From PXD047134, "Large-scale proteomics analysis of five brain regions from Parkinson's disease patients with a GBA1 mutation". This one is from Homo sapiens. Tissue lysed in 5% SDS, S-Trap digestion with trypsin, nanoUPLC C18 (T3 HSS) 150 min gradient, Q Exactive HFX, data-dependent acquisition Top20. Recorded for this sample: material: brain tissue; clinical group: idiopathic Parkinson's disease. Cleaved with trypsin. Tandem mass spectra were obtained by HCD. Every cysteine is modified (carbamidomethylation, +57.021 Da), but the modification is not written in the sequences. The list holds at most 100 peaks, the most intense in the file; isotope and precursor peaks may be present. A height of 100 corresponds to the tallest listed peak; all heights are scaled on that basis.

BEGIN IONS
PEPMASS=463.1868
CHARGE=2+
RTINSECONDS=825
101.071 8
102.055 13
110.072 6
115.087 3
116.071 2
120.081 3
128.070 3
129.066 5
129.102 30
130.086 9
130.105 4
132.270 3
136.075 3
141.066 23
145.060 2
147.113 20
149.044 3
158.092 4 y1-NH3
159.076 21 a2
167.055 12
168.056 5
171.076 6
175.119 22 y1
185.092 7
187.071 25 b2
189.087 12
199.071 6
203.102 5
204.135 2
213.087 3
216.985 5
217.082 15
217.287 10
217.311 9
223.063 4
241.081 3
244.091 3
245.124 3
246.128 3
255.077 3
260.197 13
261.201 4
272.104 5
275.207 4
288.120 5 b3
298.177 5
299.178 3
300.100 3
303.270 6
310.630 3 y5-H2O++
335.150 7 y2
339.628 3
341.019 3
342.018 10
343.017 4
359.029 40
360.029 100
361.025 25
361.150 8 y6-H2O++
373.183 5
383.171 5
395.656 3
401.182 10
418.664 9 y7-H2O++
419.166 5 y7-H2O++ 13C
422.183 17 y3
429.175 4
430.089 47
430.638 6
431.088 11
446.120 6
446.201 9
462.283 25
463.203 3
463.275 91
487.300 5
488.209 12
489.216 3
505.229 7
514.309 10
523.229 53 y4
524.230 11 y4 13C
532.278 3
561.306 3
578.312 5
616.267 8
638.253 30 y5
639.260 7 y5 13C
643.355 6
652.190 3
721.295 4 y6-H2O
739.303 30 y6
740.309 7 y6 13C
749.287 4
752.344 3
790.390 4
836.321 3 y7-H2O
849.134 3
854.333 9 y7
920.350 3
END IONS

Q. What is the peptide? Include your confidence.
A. ADTDTSCR
Posterior probability: 0.99

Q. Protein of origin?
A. IQ motif and SEC7 domain-containing protein 1 (IQSEC1, Q6DN90), residues 353 to 360.

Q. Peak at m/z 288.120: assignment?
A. That's b3 at m/z 288.120, in other words the first 3 residues (ADT), charge 1+.